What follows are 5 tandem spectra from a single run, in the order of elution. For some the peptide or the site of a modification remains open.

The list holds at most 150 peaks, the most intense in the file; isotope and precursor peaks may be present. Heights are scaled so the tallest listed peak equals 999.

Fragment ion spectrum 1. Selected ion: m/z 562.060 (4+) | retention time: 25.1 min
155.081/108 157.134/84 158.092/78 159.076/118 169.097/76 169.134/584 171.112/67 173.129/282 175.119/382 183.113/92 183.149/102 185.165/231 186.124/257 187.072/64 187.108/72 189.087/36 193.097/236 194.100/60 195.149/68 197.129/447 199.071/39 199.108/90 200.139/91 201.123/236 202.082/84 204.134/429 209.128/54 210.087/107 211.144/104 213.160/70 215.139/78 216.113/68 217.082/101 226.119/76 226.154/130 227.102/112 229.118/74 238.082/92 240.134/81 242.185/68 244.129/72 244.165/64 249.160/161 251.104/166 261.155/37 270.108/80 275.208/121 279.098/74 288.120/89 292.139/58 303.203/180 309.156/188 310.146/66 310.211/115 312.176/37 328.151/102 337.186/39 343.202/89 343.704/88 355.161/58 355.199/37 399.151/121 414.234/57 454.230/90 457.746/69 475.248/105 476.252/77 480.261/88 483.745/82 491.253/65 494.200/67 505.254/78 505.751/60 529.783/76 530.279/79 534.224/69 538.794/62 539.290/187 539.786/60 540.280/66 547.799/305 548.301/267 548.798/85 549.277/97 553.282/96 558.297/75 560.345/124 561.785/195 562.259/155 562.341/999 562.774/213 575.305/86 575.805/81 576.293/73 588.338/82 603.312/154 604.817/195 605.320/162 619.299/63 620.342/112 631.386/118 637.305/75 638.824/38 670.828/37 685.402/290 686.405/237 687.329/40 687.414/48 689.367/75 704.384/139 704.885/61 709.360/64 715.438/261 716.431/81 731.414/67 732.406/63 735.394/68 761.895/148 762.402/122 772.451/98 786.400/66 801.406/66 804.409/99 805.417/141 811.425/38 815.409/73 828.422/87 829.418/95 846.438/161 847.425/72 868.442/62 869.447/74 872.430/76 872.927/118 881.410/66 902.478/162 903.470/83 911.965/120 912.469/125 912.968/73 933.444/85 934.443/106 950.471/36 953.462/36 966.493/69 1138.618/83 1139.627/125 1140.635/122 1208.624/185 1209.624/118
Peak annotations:
715.438: y6
604.817: y10++
1208.624: y10
605.320: y10++ iso1
761.895: y13++
805.417: b15-H2O++
704.384: y12++
912.469: y16++ iso1
762.402: y13++ iso1
275.208: y2
911.965: y16++
1209.624: y10 iso1
310.211: b3
211.144: b2
183.149: a2
912.968: y16++ iso2
704.885: y12++ iso1
811.425: y14++
Candidate: IPVISNVDAKPH(+57.02)SDPETIKK
Est. probability: 25%
Alternative assignments: IPVISNVDAKPHSD(+57.02)PETIKK (prob. 10%)
Too few site-determining ions to place the modification firmly.

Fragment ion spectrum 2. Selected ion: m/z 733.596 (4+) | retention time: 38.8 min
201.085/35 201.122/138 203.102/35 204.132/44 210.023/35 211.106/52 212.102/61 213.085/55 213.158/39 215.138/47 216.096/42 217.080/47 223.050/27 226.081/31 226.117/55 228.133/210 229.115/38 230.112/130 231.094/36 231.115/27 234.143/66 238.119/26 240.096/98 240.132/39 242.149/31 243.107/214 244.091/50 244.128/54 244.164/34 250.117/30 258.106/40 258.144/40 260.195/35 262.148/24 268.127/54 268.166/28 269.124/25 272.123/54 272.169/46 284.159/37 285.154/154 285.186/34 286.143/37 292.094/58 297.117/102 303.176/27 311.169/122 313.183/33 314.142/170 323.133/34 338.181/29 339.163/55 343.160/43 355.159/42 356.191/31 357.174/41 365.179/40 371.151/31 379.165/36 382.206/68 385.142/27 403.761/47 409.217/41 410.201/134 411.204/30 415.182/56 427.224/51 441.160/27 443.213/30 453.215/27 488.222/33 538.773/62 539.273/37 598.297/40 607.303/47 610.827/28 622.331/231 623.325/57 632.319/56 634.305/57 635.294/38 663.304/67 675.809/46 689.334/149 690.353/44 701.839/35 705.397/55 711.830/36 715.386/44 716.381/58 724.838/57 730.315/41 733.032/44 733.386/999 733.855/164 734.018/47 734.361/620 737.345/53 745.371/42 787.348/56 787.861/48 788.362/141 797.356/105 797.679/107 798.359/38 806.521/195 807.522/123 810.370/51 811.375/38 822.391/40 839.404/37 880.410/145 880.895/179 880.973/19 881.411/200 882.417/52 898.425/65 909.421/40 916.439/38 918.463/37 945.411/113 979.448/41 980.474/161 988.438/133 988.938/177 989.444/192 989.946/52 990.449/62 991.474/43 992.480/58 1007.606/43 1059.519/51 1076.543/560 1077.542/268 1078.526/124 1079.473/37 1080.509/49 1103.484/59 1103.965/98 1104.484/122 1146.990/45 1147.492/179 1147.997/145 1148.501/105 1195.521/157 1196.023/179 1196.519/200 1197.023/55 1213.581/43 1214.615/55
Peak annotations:
1076.543: y9
1077.542: y9 iso1
622.331: y5
243.107: internal NGA
228.133: b2
1196.519: y20++ iso2
989.444: y16++ iso2
1196.023: y20++ iso1
1147.492: y19++ iso1
988.938: y16++ iso1
314.142: internal NGAA
1195.521: y20++
285.154: b3
1147.997: y19++ iso2
880.410: y14++
410.201: b5-NH3
988.438: y16++
797.356: y20+++
1148.501: y19++ iso3
538.773: y9++
1103.484: y18++
634.305: y11-NH3++
415.182: internal PSTE
787.348: y13++
1197.023: y20++ iso3
339.163: b4-NH3
268.127: b3-NH3
737.345: y6
989.946: y16++ iso3
211.106: b2-NH3
1059.519: y9-NH3
427.224: b5
607.303: y10++
1146.990: y19++
1213.581: y10
409.217: b5-H2O
979.448: y16-H2O++
598.297: y10-H2O++
539.273: y9++ iso1
313.183: internal GAAI
356.191: b4
411.204: b5-NH3 iso1
338.181: b4-H2O
303.176: y2
Candidate: LNGAAIPSTESEWC(+57.02)EAHPNKDFATQR via the M+2 peak
Est. probability: 99%

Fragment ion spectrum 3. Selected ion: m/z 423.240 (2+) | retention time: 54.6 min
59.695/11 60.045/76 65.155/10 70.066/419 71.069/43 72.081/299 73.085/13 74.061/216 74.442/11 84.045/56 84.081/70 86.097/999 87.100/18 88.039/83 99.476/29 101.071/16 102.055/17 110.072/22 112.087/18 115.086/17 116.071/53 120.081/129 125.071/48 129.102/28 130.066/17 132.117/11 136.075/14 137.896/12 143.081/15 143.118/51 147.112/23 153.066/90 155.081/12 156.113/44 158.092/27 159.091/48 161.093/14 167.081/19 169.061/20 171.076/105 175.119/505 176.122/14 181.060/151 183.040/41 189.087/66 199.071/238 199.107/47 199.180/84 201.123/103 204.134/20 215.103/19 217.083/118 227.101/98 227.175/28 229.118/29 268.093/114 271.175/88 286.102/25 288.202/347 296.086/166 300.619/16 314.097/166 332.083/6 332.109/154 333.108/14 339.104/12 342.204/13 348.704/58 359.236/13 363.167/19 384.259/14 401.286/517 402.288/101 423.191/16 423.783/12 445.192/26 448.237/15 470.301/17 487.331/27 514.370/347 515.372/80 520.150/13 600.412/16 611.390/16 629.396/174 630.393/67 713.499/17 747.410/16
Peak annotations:
86.097: immonium L/I
401.286: y3
175.119: y1
288.202: y2
514.370: y4
199.071: b2-H2O
74.061: immonium T
629.396: y5
314.097: b3-H2O
332.109: b3
217.083: b2
201.123: internal DL-CO
402.288: y3 iso1
271.175: y2-NH3
199.180: internal LL-CO
88.039: a1
515.372: y4 iso1
60.045: immonium S
630.393: y5 iso1
189.087: a2
229.118: internal DL
227.175: internal LL
158.092: y1-NH3
445.192: b4
112.087: immonium R-NH3
87.100: immonium L/I iso1
611.390: y5-H2O
176.122: y1 iso1
333.108: b3 iso1
384.259: y3-NH3
342.204: internal DLL
Candidate: (+27.99)-STDLLIR
Est. probability: 85%

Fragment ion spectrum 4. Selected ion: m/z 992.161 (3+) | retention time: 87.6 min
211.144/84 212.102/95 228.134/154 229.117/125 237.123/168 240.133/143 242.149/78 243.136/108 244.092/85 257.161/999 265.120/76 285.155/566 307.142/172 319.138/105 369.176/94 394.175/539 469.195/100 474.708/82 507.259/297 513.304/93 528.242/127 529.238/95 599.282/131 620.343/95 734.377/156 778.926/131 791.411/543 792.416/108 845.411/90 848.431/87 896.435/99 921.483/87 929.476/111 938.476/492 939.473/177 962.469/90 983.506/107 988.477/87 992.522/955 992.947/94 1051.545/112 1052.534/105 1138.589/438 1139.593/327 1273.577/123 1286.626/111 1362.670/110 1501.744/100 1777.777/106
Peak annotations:
257.161: a2
285.155: b2
791.411: y7
394.175: y3
938.476: y8
1138.589: y10
1139.593: y10 iso1
507.259: y4
939.473: y8 iso1
307.142: y2
734.377: y6
228.134: internal LN
599.282: b5
528.242: b4
229.117: internal ID
1051.545: y9
792.416: y7 iso1
319.138: internal FGN
1501.744: y13
620.343: y5
845.411: b14++
962.469: b16++
244.092: internal NE
242.149: internal QL
Candidate: (+57.02)-NLNEAIDNKQLYDTFSLFGNILSC(+57.02)K
Est. probability: 60%
Alternative assignments: NLNE(+57.02)AIDNKQLYDTFSLFGNILSC(+57.02)K (prob. 10%)
Too few site-determining ions to place the modification firmly.

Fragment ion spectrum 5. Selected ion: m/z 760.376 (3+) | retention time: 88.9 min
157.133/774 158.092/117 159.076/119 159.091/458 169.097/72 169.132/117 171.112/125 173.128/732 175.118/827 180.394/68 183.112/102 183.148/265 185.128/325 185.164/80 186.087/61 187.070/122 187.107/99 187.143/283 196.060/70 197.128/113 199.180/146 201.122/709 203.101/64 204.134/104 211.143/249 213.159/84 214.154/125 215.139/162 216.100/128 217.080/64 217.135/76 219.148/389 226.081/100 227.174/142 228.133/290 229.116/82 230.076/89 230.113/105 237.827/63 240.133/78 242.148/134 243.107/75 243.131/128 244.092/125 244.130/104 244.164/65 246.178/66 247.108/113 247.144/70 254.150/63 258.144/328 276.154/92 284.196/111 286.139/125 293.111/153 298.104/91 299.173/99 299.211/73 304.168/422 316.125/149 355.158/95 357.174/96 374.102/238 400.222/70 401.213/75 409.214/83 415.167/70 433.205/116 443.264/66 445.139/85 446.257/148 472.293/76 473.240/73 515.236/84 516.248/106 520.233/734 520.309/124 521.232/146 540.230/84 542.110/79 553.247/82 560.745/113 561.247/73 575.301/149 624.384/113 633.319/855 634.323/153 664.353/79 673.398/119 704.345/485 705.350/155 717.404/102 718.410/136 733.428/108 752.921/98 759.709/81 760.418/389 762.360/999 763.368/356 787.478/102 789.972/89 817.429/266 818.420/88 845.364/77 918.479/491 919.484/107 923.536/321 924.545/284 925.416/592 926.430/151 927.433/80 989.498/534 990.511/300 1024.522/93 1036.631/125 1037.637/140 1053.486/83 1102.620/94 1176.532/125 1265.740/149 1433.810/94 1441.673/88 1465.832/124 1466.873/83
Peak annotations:
173.128: a2
201.122: b2
989.498: y9
918.479: y8
704.345: y6
258.144: y2-H2O
817.429: y7
705.350: y6 iso1
575.301: y5
446.257: y4
1176.532: b11
919.484: y8 iso1
183.112: b2-H2O
1102.620: y10
276.154: y2
409.214: y7++
845.364: b8-NH3
Candidate: SLLNDGDFENALATIEEGIEK via the M+1 peak
Est. probability: 90%

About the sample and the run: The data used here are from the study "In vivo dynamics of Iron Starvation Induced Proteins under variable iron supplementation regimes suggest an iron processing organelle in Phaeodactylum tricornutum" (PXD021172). Sampled organism(s): Phaeodactylum tricornutum. Proteins were subjected to digestion with trypsin. The spectra were recorded on Q Exactive Plus.